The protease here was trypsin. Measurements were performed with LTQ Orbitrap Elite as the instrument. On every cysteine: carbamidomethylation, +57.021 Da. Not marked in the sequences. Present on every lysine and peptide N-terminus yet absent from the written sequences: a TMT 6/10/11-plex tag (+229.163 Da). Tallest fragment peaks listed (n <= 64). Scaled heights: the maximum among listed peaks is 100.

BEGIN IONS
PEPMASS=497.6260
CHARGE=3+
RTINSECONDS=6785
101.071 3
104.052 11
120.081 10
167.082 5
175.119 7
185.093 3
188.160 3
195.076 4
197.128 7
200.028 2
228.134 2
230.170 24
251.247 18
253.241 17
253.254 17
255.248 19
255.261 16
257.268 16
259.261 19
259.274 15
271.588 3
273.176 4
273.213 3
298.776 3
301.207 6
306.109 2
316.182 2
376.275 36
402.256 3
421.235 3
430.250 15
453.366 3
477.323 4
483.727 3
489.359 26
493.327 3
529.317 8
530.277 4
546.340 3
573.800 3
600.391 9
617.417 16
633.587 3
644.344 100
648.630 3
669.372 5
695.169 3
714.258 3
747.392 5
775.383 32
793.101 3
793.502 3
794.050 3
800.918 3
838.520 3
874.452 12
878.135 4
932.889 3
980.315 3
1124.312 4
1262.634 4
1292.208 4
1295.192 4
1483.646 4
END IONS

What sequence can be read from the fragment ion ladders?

Converting the precursor at m/z 497.6260 (3+) to neutral mass gives 1489.856 Da.

y ladder as read from the C-terminus, with water plus a proton (19.018) as the base:
y1 376.275: +357.257 = K(+229.16)
y2 489.359: +113.084 = L/I
y3 617.417: +128.058 = Q
Gap from the last y ion to MH+: 873.45 = a stretch of undetermined residues

Stepping through the b ions from the N-terminus, beginning from a proton (1.007):
b1 301.207: +300.200 = A with the terminal +229.16
b2 430.250: +129.043 = E
b3 529.317: +99.067 = V
b4 644.344: +115.027 = D
b5 775.383: +131.039 = M
b6 874.452: +99.069 = V
The last b ion falls 598.40 short of MH+ minus water, which corresponds to a stretch of undetermined residues

Answer: the peptide is AEVDMVQIK, with calculated mass 1489.858 Da. Caveat: nothing in these steps tells L from I.

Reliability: 99%
Fragment assignments:
  101.07 immonium Q
  104.05 immonium M
  228.13 int VQ
  230.17 tag ion
  273.21 a1
  301.21 b1
  376.28 y1
  402.26 a2
  430.25 b2
  489.36 y2
  529.32 b3
  600.39 y3-17
  617.42 y3
  644.34 b4
  747.39 a5
  775.38 b5
  874.45 b6